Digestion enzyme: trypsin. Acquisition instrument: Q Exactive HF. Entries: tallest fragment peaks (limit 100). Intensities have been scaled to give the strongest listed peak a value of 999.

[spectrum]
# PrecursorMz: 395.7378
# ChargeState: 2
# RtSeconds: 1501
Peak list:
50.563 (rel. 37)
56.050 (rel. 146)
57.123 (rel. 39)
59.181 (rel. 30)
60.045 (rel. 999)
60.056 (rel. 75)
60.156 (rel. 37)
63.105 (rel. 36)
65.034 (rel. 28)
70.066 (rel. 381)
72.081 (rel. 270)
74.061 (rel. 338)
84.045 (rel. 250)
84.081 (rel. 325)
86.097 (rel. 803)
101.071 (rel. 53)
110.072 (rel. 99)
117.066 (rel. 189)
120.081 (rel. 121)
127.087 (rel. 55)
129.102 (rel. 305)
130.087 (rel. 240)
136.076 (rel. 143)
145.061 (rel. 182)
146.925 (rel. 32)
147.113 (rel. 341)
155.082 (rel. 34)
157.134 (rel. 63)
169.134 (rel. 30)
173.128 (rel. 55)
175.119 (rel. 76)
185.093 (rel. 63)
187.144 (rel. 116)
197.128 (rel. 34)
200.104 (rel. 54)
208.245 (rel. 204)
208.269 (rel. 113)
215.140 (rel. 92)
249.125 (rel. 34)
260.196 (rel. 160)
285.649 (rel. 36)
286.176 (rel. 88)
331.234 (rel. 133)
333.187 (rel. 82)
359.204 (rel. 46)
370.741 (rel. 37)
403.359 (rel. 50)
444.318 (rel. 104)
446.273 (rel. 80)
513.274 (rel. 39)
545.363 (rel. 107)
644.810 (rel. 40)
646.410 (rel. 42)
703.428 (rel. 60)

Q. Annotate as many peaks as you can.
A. 60.045 -> a1 | 74.061 -> imm(T) | 84.081 -> imm(K-NH3) | 86.097 -> imm(L/I) | 117.066 -> a2 | 129.102 -> y1-H2O | 130.087 -> y1-NH3 | 145.061 -> b2 | 147.113 -> y1 | 187.144 -> int. TI-CO | 197.128 -> int. TI-H2O | 215.140 -> int. TI | 260.196 -> y2 | 286.176 -> int. TIA | 331.234 -> y3 | 444.318 -> y4 | 513.274 -> b6-H2O | 545.363 -> y5 | 646.410 -> y6 | 703.428 -> y7

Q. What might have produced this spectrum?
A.
1. SGTTIALK | very strong, 99%

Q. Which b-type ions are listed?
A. b2.

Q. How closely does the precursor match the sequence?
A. The calculated m/z equals 395.7371; accordingly, the error equals +1.8 ppm.

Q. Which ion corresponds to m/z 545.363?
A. m/z 545.363 is identified as y5, representing the last 5 residues (TIALK), charge 1+.

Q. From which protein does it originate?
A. Protein diaphanous homolog 1 (DIAPH1, O60610), residues 304 to 311.